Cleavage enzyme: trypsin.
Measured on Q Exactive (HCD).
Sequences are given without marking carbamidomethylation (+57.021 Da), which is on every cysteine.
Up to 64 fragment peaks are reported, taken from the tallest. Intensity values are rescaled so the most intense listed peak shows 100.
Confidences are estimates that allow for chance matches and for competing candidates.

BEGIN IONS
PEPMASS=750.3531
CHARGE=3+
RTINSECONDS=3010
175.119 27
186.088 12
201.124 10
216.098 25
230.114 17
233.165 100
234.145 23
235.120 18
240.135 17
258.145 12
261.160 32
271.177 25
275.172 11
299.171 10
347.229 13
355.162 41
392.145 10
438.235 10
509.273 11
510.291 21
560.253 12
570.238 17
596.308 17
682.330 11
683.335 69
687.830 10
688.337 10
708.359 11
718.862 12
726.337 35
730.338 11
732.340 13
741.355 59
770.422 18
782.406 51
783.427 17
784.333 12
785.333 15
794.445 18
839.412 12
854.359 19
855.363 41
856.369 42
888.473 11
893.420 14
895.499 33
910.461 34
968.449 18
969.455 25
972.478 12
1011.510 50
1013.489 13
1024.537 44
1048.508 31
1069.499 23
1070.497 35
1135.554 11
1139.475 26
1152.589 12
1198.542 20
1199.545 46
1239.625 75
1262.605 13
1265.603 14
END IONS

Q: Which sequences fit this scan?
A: MDKNASTFEDVTQVSSAYQK
Match probability: 0.99

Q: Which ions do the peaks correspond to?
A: 258.145 = y2-NH3+; 275.172 = y2+; 392.145 = internal-FED; 438.235 = y3+; 509.273 = y4+; 560.253 = b5+; 570.238 = b10++; 596.308 = y5+; 683.335 = y6+; 782.406 = y7+; 910.461 = y8+; 1011.510 = y9+; 1139.475 = b10+